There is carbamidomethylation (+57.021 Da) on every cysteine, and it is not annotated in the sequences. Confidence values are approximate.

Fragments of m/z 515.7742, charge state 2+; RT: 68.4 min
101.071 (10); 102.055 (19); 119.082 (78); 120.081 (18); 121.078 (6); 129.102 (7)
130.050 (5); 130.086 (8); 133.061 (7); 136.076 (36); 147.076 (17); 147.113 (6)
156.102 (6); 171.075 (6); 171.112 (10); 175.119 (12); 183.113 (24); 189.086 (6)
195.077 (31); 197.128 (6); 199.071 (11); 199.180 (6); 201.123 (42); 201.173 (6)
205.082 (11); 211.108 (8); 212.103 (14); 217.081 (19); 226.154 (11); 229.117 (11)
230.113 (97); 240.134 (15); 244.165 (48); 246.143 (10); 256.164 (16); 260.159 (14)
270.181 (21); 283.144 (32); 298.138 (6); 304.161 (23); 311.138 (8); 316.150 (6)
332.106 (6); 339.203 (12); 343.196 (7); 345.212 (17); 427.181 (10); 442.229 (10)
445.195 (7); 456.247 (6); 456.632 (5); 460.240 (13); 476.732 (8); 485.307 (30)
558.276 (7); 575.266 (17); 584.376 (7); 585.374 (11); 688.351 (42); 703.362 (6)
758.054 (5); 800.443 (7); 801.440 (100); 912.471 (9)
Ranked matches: {"TQIIDDTPK": "near certain, 99%"}
PTMs: none
Error: -0.4 ppm
Share of listed intensity explained: 40%
Backbone bonds with an ion: 7 of 8
Protein match: Photosystem II reaction center protein H (psbH, Q6YXN1)
Location: 3-11
Species: Physcomitrium patens
Measured neutral mass: 1029.534 Da
Ion assignments: y(7) = 801.440, b(2) = 230.113, y(2) = 244.165, y(6) = 688.351, y(5) = 575.266, y(3) = 345.212, b(2)-H2O = 212.103, y(4) = 460.240, y(2)-H2O = 226.154, immonium Q = 101.071, y(4)-H2O = 442.229, y(8)-NH3 = 912.471, y(1)-NH3 = 130.086, internal-IDDT = 445.195, b(3) = 343.196, y(1)-H2O = 129.102, internal-DDT = 332.106, y(1) = 147.113, y(8)-H2O²⁺ = 456.247

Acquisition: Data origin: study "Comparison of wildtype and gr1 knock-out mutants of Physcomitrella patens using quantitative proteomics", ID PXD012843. This sample is of Physcomitrium patens origin. The digestion used trypsin. MS instrument: Q Exactive | fragmentation: HCD.